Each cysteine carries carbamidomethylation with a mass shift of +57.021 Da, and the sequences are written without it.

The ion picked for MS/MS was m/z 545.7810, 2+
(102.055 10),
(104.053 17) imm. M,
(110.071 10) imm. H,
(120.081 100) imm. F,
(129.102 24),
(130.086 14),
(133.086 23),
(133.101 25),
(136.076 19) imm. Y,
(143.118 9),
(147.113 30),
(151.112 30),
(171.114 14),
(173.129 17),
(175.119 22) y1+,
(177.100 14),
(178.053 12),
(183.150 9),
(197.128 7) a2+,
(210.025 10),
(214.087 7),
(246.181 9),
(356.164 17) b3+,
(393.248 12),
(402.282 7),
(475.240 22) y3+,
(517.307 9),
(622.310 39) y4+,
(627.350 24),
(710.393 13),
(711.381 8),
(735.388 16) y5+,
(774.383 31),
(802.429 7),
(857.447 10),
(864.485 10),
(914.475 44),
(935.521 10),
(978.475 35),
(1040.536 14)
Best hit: [-17.0265]-QLMLFYHR
Confidence: fairly confident, 90%
Not ruled out: none
Modifications: cyclisation to pyroglutamate on the N-terminus | Theoretical neutral mass: 1089.5430 Da | Precursor mass error: +4.1 ppm | Bond coverage: 4 of 7 | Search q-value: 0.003 | Protein match: Cilia- and flagella-associated protein 298 (Cfap298, Q8BL95) | Species: Mus musculus

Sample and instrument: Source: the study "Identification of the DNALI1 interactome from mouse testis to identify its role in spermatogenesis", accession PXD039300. Organism of origin: Mus musculus. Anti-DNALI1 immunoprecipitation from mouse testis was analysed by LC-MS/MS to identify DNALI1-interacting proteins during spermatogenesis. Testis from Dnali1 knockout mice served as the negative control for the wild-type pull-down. Recorded for this sample: material: testis; genotype: Dnali1 knockout; treatment: anti-DNALI1 immunoprecipitation; extract: anti-DNALI1 immunoprecipitate; method: Orbitrap Fusion HCD DDA. Digestion: trypsin. The peak lists were processed by MaxQuant, which moves fragments of known charge to their 1+ m/z.